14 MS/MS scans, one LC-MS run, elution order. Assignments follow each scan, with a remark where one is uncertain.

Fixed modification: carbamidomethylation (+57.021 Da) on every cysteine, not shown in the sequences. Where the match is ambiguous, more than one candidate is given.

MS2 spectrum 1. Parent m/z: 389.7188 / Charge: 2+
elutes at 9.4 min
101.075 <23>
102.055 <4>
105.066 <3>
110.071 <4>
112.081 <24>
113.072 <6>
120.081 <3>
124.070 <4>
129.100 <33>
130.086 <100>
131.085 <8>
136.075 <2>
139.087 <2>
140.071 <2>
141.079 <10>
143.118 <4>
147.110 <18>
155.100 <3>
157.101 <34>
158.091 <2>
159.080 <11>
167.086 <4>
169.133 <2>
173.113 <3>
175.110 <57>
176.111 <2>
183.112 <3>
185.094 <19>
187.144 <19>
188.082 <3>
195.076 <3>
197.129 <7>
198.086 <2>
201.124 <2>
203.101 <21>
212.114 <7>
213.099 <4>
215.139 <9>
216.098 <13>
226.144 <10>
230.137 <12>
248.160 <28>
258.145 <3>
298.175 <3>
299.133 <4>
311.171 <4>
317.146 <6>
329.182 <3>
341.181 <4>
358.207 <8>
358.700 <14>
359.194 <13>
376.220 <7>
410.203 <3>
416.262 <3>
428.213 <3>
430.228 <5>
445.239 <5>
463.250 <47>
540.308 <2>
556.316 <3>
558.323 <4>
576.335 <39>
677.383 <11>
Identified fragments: {"y1-NH3": 130.086, "a2": 175.110, "y4": 463.250, "y5": 576.335, "y2": 248.160, "b2": 203.101, "internal TL-CO": 187.144, "b2-H2O": 185.094, "y1": 147.110, "y3-NH3": 359.194, "internal SQ": 216.098, "y6": 677.383, "internal TL": 215.139, "y3-H2O": 358.207, "y3": 376.220, "internal TL-H2O": 197.129, "internal SQT": 317.146, "y4-H2O": 445.239, "internal TLSQ": 430.228, "y5-H2O": 558.323, "internal LSQ-H2O": 311.171, "internal SQT-H2O": 299.133, "b3-H2O": 298.175, "internal LS-H2O": 183.112, "internal LSQ": 329.182, "internal LS": 201.124, "internal SQ-H2O": 198.086}
Candidate: TTLSQTK 99%
Source protein: Unconventional myosin-Ib (MYO1B, O43795)
Species: Homo sapiens

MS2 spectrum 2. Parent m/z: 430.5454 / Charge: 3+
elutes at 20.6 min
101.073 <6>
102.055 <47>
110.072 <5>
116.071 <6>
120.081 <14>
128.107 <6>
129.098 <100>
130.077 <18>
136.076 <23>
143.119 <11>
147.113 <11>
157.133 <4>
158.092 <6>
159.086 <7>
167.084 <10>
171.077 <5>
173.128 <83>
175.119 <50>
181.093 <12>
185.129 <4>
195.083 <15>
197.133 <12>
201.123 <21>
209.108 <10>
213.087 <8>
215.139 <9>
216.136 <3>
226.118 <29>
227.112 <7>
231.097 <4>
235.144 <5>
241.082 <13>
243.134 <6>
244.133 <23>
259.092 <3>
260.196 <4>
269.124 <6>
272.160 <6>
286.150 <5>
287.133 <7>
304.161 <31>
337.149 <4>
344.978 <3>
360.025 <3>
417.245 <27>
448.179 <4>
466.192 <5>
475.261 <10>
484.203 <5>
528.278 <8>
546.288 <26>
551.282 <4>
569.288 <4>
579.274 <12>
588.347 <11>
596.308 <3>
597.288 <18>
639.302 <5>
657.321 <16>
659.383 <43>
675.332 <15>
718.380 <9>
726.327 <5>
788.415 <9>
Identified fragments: {"y1": 175.119, "a1": 102.055, "y2": 304.161, "y3": 417.245, "y4": 546.288, "b5-H2O": 597.288, "y5-H2O": 657.321, "y5": 675.332, "b2-H2O": 241.082, "y6": 788.415, "y4-H2O": 528.278, "y2-NH3": 287.133, "y1-NH3": 158.092, "y2-H2O": 286.150, "b4-H2O": 484.203, "b6-H2O": 726.327, "a2": 231.097, "b2": 259.092}
Candidate: EEDKIEEIER 99%
Source protein: Chromodomain-helicase-DNA-binding protein 3 (CHD3, Q12873)
Species: Homo sapiens

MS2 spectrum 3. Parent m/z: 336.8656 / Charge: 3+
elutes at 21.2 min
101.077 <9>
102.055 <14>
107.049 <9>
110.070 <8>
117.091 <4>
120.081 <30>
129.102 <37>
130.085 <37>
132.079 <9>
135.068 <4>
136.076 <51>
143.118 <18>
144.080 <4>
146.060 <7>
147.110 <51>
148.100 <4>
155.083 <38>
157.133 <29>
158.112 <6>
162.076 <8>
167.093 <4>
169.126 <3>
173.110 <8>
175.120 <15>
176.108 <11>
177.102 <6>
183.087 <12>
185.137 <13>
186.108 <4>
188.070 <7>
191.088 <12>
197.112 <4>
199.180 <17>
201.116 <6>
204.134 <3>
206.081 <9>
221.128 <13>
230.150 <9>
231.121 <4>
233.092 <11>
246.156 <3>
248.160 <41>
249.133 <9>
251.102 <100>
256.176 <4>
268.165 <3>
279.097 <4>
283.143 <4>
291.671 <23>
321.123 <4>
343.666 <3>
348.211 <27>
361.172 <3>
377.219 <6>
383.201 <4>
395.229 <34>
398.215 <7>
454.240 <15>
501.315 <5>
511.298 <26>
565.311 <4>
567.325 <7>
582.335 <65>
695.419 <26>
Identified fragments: {"immonium F": 120.081, "y1": 175.120, "b2": 230.150}
Candidate: KTTKFLDR 75%

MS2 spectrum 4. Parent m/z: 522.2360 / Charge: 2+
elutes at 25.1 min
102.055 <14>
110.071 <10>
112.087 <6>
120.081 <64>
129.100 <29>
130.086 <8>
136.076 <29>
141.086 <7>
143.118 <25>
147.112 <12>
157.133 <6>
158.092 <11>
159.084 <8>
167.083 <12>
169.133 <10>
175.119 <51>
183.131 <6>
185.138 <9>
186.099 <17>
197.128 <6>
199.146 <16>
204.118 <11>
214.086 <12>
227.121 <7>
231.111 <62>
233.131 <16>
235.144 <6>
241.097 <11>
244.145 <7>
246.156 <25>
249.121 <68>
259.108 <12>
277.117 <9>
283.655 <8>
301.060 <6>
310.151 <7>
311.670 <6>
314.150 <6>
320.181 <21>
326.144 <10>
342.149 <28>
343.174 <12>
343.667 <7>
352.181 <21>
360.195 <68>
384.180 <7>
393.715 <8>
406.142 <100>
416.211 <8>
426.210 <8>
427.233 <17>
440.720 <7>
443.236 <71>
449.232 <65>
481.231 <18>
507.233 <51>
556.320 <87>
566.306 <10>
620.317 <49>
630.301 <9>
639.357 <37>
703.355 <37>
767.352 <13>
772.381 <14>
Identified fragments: {"b3-H2O": 406.142, "y5-CH4SO": 556.320, "y4-CH4SO": 443.236, "a2": 249.121, "y3": 360.195, "immonium F": 120.081, "y1": 175.119, "y4": 507.233, "y5": 620.317, "y6-CH4SO": 703.355, "y2": 246.156, "y6-CH4SO 2+": 352.181, "a1": 102.055, "y6": 767.352, "y3-NH3": 343.174, "b2-H2O": 259.108, "y1-NH3": 158.092, "b2": 277.117, "y6 2+": 384.180, "immonium R-NH3": 112.087}
Candidate: EFM[Oxidation]LM[Oxidation]NAR 99%
Source protein: Plasminogen receptor (KT) (PLGRKT, Q9HBL7)
Species: Homo sapiens

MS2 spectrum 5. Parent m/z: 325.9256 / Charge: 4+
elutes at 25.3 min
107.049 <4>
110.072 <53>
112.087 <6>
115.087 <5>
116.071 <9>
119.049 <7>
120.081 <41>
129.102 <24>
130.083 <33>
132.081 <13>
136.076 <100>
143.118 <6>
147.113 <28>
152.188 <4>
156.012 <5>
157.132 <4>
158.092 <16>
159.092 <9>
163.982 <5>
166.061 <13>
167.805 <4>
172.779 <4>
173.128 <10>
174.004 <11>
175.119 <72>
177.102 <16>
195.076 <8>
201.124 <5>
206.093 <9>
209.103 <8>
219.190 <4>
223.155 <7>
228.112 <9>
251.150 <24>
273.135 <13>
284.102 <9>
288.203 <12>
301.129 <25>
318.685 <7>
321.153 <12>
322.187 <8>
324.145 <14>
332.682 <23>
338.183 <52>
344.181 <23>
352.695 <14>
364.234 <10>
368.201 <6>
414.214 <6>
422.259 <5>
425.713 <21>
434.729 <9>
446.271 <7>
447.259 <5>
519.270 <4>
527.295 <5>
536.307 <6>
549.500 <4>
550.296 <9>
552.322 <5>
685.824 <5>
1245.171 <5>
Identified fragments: {"immonium Y": 136.076, "y1": 175.119, "immonium H": 110.072, "y2": 338.183, "b2": 301.129, "internal HI": 251.150, "b5 2+": 332.682, "b7 2+": 425.713, "y1-NH3": 158.092, "a2": 273.135, "y2-NH3": 321.153, "internal HII": 364.234, "internal HA": 209.103, "internal IHA": 322.187, "internal HI-CO": 223.155, "b3": 414.214, "immonium R-NH3": 112.087, "b6 2+": 368.201, "b4": 527.295}
Candidate: YHIIHADIYR 99%
Source protein: Methionine--tRNA ligase, cytoplasmic (MARS1, P56192)
Species: Homo sapiens

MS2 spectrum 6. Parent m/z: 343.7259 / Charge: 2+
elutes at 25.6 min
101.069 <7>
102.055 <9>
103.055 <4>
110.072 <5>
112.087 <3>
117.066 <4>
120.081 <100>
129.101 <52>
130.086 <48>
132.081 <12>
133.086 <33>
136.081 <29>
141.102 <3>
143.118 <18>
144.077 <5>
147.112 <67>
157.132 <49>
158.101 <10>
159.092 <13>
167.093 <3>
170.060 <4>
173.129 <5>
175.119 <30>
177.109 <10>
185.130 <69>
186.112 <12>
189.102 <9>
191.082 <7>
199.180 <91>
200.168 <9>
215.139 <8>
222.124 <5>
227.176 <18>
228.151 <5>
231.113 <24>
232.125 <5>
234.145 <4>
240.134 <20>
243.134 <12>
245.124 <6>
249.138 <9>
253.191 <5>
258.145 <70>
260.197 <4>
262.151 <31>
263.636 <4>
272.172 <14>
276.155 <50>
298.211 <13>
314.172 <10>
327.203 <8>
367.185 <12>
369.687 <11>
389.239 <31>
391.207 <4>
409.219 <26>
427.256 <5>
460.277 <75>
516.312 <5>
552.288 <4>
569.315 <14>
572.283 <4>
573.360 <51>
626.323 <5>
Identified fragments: no assignments
Candidate: unknown

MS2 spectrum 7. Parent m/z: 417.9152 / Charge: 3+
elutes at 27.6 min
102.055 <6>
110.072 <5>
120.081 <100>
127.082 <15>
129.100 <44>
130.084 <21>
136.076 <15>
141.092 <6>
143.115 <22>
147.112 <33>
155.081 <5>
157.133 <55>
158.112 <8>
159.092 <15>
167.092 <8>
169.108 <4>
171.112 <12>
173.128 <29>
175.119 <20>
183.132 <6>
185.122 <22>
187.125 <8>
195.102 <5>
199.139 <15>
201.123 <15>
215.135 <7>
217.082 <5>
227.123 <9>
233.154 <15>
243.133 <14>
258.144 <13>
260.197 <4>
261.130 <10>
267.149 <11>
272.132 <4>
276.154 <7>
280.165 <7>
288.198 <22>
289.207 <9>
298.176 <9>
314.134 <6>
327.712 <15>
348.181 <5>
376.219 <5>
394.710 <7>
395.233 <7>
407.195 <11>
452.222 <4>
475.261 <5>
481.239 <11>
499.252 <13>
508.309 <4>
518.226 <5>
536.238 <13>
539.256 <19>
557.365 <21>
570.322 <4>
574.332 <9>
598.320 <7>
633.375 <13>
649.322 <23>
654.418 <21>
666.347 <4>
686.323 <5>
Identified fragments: {"y1": 147.112, "y6": 654.418, "y5": 557.365, "y1-NH3": 130.084, "y6 2+": 327.712, "b5": 499.252, "b5-H2O": 481.239, "b6": 598.320, "immonium E": 102.055, "a6": 570.322, "y2": 260.197}
Candidate: KGPESVPPSLLK 90%
Source protein: Focadhesin (FOCAD, Q5VW36)
Species: Homo sapiens

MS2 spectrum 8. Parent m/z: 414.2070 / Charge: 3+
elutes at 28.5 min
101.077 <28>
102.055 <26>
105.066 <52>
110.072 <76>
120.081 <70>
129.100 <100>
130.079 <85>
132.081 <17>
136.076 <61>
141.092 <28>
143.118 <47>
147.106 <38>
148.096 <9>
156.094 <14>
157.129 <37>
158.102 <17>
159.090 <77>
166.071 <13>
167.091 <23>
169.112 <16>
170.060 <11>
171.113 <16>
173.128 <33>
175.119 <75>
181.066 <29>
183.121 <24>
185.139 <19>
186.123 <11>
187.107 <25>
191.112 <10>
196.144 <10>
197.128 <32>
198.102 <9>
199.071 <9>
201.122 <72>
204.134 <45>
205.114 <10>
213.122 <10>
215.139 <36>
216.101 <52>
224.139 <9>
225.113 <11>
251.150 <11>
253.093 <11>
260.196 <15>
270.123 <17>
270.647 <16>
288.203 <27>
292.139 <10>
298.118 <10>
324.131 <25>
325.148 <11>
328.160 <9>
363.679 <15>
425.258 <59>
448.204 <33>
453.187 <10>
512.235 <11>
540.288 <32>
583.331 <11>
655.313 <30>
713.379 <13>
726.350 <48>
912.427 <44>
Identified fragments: {"immonium W": 159.090, "immonium H": 110.072, "y1": 175.119, "b2": 201.122, "y3": 425.258, "y6": 726.350, "y7": 912.427, "a2": 173.128, "y7-NH3 2+": 448.204, "y4": 540.288, "y5": 655.313, "y2": 288.203, "y4 2+": 270.647, "y6 2+": 363.679, "y8-NH3 2+": 512.235, "y5 2+": 328.160}
Candidate: ISQWADDHLR 99%
Source protein: Protein C3orf33 (C3orf33, Q6P1S2)
Species: Homo sapiens

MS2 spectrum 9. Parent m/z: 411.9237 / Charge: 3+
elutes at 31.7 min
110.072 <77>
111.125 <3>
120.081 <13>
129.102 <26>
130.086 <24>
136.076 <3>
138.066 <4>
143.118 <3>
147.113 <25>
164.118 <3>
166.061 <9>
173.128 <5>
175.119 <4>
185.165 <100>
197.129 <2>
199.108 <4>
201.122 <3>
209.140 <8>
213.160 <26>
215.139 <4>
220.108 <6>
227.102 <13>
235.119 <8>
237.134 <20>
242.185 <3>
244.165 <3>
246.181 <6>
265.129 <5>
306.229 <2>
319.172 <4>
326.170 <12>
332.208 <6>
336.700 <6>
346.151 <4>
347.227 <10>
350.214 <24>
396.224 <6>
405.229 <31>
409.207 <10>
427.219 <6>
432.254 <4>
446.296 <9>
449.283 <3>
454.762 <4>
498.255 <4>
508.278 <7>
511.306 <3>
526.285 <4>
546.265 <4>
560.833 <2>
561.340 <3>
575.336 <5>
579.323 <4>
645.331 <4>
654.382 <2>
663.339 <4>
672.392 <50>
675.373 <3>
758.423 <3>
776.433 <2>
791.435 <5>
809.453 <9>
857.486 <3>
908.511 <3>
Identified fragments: {"a2": 185.165, "immonium H": 110.072, "y6": 672.392, "y7 2+": 405.229, "b2": 213.160, "y1-H2O": 129.102, "y1": 147.113, "y1-NH3": 130.086, "internal VH": 237.134, "internal PE": 227.102, "internal PEV": 326.170, "y3": 347.227, "y7": 809.453, "y4": 446.296, "internal VH-CO": 209.140, "internal HP": 235.119, "internal PEVT": 427.219, "y2": 246.181, "y6 2+": 336.700, "y7-H2O 2+": 396.224, "y7-H2O": 791.435, "y5": 575.336, "internal VT-CO": 173.128, "y4-NH3 2+": 215.139, "y8 2+": 454.762, "internal PEVTV": 526.285, "internal PE-CO": 199.108, "y9 2+": 511.306, "y8": 908.511, "internal VT": 201.122, "y10 2+ isotope": 561.340, "internal VIVH": 449.283, "y10 2+": 560.833, "y6-H2O": 654.382}
Candidate: LVIVHPEVTVK 99%
Source protein: Gem-associated protein 4 (GEMIN4, P57678)
Species: Homo sapiens

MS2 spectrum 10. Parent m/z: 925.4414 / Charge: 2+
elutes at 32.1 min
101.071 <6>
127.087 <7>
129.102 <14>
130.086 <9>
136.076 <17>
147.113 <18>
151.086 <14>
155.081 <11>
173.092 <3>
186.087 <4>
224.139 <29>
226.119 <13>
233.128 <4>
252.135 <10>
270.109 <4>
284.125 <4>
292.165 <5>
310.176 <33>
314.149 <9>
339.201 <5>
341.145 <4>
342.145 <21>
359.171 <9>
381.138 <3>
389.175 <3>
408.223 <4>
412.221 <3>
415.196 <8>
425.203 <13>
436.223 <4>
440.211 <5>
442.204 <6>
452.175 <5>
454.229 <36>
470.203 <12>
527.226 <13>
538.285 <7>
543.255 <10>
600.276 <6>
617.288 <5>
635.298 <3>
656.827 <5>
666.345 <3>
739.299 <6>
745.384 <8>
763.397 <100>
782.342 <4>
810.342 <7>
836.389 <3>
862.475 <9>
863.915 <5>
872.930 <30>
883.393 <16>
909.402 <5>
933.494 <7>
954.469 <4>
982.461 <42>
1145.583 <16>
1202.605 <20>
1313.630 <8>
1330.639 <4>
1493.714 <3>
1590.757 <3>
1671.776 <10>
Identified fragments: no assignments
Candidate: no peptide assigned

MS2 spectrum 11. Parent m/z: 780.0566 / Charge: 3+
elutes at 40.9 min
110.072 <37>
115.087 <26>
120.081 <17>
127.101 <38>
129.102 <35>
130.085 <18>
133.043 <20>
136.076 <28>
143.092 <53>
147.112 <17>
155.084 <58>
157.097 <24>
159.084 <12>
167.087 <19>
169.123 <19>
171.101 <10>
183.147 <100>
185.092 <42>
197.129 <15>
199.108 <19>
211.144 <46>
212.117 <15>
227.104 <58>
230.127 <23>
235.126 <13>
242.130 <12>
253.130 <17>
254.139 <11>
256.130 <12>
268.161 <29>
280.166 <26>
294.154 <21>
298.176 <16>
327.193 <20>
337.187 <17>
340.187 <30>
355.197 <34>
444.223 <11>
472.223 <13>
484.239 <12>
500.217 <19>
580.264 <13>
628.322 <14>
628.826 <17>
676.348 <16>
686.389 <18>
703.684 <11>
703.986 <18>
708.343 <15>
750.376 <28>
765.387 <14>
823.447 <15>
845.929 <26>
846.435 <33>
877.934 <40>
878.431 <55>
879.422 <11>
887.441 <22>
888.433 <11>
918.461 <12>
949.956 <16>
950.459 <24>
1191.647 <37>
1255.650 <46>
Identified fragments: {"y16 2+ isotope": 878.431, "y12": 1255.650, "y16 2+": 877.934, "immonium H": 110.072, "y12-CH4SO": 1191.647, "y1-H2O": 129.102, "y16-CH4SO 2+ isotope": 846.435, "y7": 750.376, "a2": 115.087, "y16-CH4SO 2+": 845.929, "y18 2+ isotope": 950.459, "y8": 887.441, "y2": 294.154, "immonium C(cam)": 133.043, "y1-NH3": 130.085, "y12 2+ isotope": 628.826, "y1": 147.112, "y18 2+": 949.956, "y8-CH4SO": 823.447, "y13 2+": 708.343, "y12 2+": 628.322, "y8 2+": 444.223, "y20 3+": 703.684}
Candidate: AASPLGSPELCPSALHGLSQAM[Oxidation]K 90%
Source protein: Focadhesin (FOCAD, Q5VW36)
Species: Homo sapiens

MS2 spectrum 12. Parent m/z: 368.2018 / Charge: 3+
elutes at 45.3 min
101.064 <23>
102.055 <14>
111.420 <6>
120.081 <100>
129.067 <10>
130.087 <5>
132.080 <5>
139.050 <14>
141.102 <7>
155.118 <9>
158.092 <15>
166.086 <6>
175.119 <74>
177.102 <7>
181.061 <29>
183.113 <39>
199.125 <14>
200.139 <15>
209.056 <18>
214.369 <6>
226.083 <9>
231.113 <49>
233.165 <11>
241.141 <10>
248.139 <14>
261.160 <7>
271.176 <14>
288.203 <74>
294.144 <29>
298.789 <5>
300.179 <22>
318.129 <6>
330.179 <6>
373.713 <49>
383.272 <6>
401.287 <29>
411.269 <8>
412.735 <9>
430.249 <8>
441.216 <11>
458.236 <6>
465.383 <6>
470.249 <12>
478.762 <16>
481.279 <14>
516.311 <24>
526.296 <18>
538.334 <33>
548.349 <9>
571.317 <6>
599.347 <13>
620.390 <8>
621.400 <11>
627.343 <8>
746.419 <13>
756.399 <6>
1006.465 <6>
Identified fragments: {"y2": 288.203, "y1": 175.119, "y6 2+": 373.713, "y3": 401.287, "y4": 516.311, "y1-NH3": 158.092, "immonium E": 102.055, "y2-NH3": 271.176, "y6": 746.419, "y5-H2O": 627.343, "y7 2+": 430.249, "b4": 458.236}
Candidate: GWITEDLIR 99%
Source protein: Dynein axonemal assembly factor 11 (DNAAF11, Q86X45)
Species: Homo sapiens

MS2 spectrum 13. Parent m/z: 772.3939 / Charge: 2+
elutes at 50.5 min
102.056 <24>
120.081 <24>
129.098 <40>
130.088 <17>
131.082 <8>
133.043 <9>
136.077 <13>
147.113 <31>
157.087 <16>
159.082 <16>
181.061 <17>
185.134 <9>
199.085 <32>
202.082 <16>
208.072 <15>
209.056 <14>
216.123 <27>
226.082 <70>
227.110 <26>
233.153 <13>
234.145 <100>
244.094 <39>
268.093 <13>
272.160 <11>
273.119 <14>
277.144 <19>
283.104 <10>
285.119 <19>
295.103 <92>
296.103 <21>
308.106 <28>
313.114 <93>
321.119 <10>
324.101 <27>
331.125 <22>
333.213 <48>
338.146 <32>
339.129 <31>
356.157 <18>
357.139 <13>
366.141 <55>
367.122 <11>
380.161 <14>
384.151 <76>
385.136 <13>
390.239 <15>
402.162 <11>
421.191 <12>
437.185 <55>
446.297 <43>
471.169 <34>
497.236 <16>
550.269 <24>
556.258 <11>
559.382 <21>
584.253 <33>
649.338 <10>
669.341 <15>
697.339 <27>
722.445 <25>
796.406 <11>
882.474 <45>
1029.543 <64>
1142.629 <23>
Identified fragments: {"y2": 234.145, "b3-H2O": 313.114, "b4-H2O": 384.151, "b2-H2O": 226.082, "y8": 1029.543, "internal CYL": 437.185, "y3": 333.213, "y7": 882.474, "y4": 446.297, "b2": 244.094, "internal FCY": 471.169, "internal LFCY": 584.253, "y1": 147.113, "internal FC": 308.106, "internal CY": 324.101, "y6": 722.445, "a1": 102.056, "immonium F": 120.081, "internal CYLL": 550.269, "y9": 1142.629, "b3": 331.125, "y5": 559.382, "y1-NH3": 130.088, "b5-H2O": 497.236, "internal NS": 202.082, "internal YLL": 390.239, "internal NSA": 273.119, "b4-NH3": 385.136, "immonium Y": 136.077, "internal LFC": 421.191, "internal SAL": 272.160, "b4": 402.162, "immonium C(cam)": 133.043}
Candidate: ENSALFCYLLVSK 99%
Source protein: Protein C3orf33 (C3orf33, Q6P1S2)
Species: Homo sapiens

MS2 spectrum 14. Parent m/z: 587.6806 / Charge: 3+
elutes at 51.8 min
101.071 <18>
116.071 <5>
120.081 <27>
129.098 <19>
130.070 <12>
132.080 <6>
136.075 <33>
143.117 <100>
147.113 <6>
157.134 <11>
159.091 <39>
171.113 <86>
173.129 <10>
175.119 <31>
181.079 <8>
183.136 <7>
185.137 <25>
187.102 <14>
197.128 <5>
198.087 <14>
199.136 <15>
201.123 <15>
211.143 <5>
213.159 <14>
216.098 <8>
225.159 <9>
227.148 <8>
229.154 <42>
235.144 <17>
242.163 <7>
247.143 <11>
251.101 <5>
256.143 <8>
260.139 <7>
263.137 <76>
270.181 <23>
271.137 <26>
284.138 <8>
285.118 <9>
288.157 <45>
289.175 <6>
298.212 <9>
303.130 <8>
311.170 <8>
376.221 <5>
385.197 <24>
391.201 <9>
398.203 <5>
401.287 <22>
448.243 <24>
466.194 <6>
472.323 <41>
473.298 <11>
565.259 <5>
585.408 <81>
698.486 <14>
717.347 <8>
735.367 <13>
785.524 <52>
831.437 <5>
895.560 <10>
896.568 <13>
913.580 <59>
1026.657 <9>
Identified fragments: {"a2": 143.117, "b2": 171.113, "y5": 585.408, "internal VY": 263.137, "y8": 913.580, "y7": 785.524, "y4": 472.323, "immonium Y": 136.075, "y1": 175.119, "b3": 270.181, "y3": 401.287, "immonium Q": 101.071, "internal VY-CO": 235.144, "internal SI": 201.123, "y6": 698.486, "internal NT-H2O": 198.087, "b7": 735.367, "internal SI-CO": 173.129, "internal IIA": 298.212, "internal SNT-H2O": 285.118, "y9": 1026.657, "internal NT": 216.098, "internal SNT": 303.130, "internal YSNT": 466.194, "internal YS": 251.101}
Candidate: AVVYSNTIQSIIAIIR 99%
Source protein: Guanine nucleotide-binding protein G(i) subunit alpha-1 (GNAI1, P63096)
Species: Homo sapiens

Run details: Species of origin: Homo sapiens. The study maps the protein interaction partners of the poorly characterised human protein C3orf33. U2OS cells stably expressing C3orf33 with an N-terminal or C-terminal 3xFlag tag were used for anti-Flag affinity purification followed by mass spectrometry. RIPA/IP buffer lysis, anti-Flag M2 magnetic bead pull-down, 3xFlag peptide elution, reduction, alkylation, trypsin digestion, C18 desalting; LC-MS/MS on Q Exactive. Recorded for this sample: strain: U2OS; material: cells; genotype: stable expression of 3xFlag-tagged C3orf33; treatment: anti-Flag affinity purification; medium: DMEM high glucose with 10% FBS; extract: anti-Flag bead eluate (3xFlag peptide competition). Peptides were generated by digestion with trypsin. Acquisition instrument: Q Exactive.